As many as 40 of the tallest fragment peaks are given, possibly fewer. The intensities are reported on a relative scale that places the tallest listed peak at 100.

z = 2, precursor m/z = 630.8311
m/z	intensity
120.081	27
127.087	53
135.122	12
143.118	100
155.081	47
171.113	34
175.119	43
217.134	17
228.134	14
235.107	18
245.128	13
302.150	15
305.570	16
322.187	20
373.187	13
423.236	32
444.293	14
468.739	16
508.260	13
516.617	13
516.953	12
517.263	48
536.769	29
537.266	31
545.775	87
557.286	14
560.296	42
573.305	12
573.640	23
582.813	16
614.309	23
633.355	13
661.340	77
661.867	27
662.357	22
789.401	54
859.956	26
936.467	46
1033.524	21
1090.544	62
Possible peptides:
1) AVGPFQTHTFR 0.99
Chemical formula: C58H85N17O15; Calculated mass: 1259.6411 Da; Error: +5.2 ppm; Explained intensity: 79%; Bond coverage: 9 of 10; Neutral mass: 1259.648 Da
Assignments: 120.08 Imm-F, 127.09 internal GP-CO, 143.12 a2, 155.08 internal GP, 171.11 b2, 175.12 y1, 217.13 internal PF-CO, 228.13 b3, 245.13 internal PF, 302.15 internal GPF, 322.19 y2, 373.19 internal PFQ, 423.24 y3, 468.74 y7^2, 508.26 y8-H2O^2, 517.26 y8^2, 536.77 y9-H2O^2, 537.27 y9-NH3^2, 545.78 y9^2, 560.30 y4, 661.34 y5, 789.40 y6, 936.47 y7, 1033.52 y8, 1090.54 y9

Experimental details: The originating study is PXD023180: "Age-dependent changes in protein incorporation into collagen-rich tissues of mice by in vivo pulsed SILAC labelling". The biological material was derived from Mus musculus. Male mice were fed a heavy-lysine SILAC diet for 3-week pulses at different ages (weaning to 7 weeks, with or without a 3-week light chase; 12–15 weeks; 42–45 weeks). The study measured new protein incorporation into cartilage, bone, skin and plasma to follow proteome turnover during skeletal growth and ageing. Digestion protease: trypsin. Fragmentation was done with HCD.